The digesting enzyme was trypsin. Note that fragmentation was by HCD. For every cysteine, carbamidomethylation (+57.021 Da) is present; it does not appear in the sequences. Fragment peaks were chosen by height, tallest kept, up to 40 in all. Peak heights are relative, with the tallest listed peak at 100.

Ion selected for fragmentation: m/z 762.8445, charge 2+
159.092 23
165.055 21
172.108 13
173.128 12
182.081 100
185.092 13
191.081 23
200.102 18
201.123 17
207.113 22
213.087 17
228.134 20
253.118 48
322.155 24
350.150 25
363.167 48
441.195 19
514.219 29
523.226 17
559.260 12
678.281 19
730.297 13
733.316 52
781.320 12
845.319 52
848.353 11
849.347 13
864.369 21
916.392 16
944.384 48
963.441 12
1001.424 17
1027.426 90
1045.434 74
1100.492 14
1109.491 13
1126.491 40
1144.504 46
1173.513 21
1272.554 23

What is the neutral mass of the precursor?
Evaluating 2 × (m/z − 1.00728) gives 1523.674 Da.

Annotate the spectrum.
159.092 [W immonium], 172.108 [int QA-CO], 173.128 [int VT-CO], 182.081 [y(1)], 200.102 [int QA], 201.123 [int VT], 228.134 [int VQ], 253.118 [y(2)], 322.155 [a(2)], 350.150 [b(2)], 363.167 [y(3)-H2O], 514.219 [b(8)-H2O++], 523.226 [b(8)++], 730.297 [b(5)], 845.319 [b(6)], 916.392 [a(7)], 944.384 [b(7)], 1027.426 [b(8)-H2O], 1045.434 [b(8)], 1126.491 [b(9)-H2O], 1144.504 [b(9)], 1272.554 [b(10)]

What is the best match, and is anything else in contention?
YWENHDVTVQAY
Chance of being right: 99%
Close rivals: n/a